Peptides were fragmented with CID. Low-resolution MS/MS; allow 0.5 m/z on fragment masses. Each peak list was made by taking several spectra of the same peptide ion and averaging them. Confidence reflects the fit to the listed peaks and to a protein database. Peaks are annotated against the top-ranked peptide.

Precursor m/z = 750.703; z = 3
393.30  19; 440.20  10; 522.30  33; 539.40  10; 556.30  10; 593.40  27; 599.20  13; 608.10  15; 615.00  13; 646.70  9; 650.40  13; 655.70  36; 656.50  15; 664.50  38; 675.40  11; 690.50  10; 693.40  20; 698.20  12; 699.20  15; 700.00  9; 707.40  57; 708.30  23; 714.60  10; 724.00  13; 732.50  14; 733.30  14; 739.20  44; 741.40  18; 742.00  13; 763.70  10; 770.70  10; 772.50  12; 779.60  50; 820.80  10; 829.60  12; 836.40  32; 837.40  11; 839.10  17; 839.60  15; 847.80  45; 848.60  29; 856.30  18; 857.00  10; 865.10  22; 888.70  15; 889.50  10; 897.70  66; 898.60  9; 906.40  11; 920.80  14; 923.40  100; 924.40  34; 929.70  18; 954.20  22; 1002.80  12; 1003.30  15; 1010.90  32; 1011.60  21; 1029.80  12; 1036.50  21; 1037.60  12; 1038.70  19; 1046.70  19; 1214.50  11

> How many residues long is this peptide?
The peptide has 21 residues.

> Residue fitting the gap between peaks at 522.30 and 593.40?
The match is alanine (A): gap 71.10, residue mass 71.04.

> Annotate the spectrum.
393.30  y3
522.30  y4
593.40  y5
707.40  y6
836.40  y7
923.40  y8
1036.50  y9
779.60  y14^2+
847.80  y15^2+
897.70  y16^2+
954.20  y17^2+
1010.90  y18^2+
1046.70  y19^2+
556.30  b6
693.40  b7
608.10  b12^2+
664.50  b13^2+
829.60  b16^2+
865.10  b17^2+
929.70  b18^2+
1003.30  b19^2+
1038.70  b20^2+
906.40  y8-NH3
675.40  b7-H2O
772.50  b15^2+ or b8-H2O
708.30  y6 isotope
837.40  y7 isotope
924.40  y8 isotope
1037.60  y9 isotope

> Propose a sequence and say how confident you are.
- TGANLVHPGYGFLSENAEFAR (99%)

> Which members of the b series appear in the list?
b6, b7, b12, b13, b16, b17, b18, b19 and b20.

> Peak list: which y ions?
y3, y4, y5, y6, y7, y8, y9, y14, y15, y16, y17, y18 and y19.

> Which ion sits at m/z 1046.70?
m/z: 1046.70 | Ion: y19^2+ | Description: the last 19 residues (ANLVHPGYGFLSENAEFAR), charge 2+